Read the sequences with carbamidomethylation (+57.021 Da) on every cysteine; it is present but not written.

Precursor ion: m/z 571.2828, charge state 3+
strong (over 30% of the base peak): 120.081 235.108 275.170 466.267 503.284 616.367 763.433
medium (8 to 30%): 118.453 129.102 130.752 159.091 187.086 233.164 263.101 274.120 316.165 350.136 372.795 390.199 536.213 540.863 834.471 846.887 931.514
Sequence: DFSWASSPAFILDGAK (prob. 99%)
Mods: none
Explained intensity: 89%
Bond coverage: 10 of 15
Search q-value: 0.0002
Stretches of unproven order: D1-F2, A5-S7, G14-K16
Matched peaks:
275.170,y3
390.199,y4
503.284,y5
616.367,y6
763.433,y7
834.471,y8
931.514,y9
466.267,y9^2
263.101,b2
350.136,b3
536.213,b4
129.102,y1-18
187.086,y4-17^2
235.108,a2
274.120,int. SW
316.165,int. PAF
120.081,immonium F
159.091,immonium W

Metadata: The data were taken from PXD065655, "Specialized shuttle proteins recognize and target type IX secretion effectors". The sample analysed here came from Flavobacterium johnsoniae. Protease for the digest: trypsin. Acquisition was done on Q Exactive Plus. Charge deconvolution was applied to those fragments whose charge was readable.